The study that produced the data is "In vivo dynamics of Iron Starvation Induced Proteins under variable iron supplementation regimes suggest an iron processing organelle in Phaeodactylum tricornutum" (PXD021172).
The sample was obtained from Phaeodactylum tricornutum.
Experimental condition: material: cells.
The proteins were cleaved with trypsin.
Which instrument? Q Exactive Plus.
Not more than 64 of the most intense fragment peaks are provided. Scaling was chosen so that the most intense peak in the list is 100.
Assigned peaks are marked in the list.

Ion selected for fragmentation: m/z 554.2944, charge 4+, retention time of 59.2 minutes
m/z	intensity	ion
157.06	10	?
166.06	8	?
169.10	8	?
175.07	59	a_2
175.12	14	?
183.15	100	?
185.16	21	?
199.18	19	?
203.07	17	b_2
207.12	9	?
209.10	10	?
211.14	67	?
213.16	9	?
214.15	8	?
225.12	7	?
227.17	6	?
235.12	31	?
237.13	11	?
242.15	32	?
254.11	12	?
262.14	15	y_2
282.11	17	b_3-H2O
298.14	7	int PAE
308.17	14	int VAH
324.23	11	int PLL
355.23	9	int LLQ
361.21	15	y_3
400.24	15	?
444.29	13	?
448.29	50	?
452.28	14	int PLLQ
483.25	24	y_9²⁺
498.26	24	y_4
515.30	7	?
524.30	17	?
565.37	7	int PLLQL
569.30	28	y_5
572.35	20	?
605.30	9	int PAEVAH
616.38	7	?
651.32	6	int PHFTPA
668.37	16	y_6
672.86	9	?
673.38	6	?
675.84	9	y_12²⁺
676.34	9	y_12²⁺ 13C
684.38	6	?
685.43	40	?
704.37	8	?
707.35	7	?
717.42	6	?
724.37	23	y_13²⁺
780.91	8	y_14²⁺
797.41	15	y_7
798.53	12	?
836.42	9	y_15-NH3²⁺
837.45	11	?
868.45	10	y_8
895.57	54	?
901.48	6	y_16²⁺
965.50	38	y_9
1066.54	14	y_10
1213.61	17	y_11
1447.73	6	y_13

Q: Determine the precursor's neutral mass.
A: It is 2213.148 Da, since (m/z − 1.00728) × 4 gives that value.

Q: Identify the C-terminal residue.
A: K, that is, lysine.

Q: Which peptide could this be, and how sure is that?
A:
#1 DSPLLQLPHFTPAEVAHVDK: very high, 99%

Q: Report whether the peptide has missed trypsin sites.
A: Count: 0.

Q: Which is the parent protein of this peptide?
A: J domain-containing protein (PHATRDRAFT_27039, B7FXR6), residues 364 to 383.

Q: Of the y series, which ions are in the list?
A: y2, y3, y4, y5, y6, y7, y8, y9, y10, y11, y12, y13, y14 and y16.

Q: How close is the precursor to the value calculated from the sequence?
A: Theoretical m/z = 554.2943, thus error = +0.2 ppm.